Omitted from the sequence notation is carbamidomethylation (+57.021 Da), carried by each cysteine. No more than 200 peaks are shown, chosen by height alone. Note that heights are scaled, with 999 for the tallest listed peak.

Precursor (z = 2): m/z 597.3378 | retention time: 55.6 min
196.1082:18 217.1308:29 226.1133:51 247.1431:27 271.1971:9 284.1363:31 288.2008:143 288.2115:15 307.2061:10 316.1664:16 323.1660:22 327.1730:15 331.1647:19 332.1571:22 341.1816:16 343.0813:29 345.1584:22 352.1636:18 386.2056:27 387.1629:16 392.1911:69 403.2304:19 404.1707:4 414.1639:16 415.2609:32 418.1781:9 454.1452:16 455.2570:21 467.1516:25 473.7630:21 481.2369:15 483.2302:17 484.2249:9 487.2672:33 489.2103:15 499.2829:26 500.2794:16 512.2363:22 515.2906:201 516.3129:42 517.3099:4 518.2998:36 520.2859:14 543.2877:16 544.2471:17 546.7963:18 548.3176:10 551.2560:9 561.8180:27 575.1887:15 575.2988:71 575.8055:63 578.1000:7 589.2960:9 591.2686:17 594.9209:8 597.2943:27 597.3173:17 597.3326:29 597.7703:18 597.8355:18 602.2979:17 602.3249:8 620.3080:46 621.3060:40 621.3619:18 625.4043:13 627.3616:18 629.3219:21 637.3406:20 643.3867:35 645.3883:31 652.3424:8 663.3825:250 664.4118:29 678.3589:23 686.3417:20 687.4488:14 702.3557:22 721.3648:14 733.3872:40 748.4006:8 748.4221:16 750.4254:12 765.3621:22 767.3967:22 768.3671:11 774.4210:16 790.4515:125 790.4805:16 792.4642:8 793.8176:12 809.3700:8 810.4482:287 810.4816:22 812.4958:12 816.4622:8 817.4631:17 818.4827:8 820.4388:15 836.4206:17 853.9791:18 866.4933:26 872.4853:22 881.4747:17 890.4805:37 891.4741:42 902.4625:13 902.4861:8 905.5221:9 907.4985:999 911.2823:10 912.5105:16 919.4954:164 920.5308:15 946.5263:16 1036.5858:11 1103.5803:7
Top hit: ASKPFFIDLR - 0.99
Formula: C57H88N14O14
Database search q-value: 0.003
From protein: Complement C3-like (LOC109047018, A0A9Q9VMU6)
Position in protein: 890-899
Observed mass: 1192.661 Da
Stretches of unproven order: L9-R10
Peak assignments: 907.4985 (y_7), 810.4482 (y_6), 663.3825 (y_5), 288.2008 (y_2), 620.3080 (int. PFFID), 516.3129 (y_4), 733.3872 (int. PFFIDL), 890.4805 (y_7-NH3), 518.2998 (y_8^2+), 597.3326 (precursor^2+), 386.2056 (y_3-NH3), 561.8180 (y_9^2+), 499.2829 (y_4-NH3), 678.3589 (b_6), 331.1647 (b_6-NH3^2+), 403.2304 (y_3), 597.8355 (precursor^2+ isotope), 774.4210 (b_7-NH3)

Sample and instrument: Digestion enzyme: trypsin. Run on timsTOF Pro.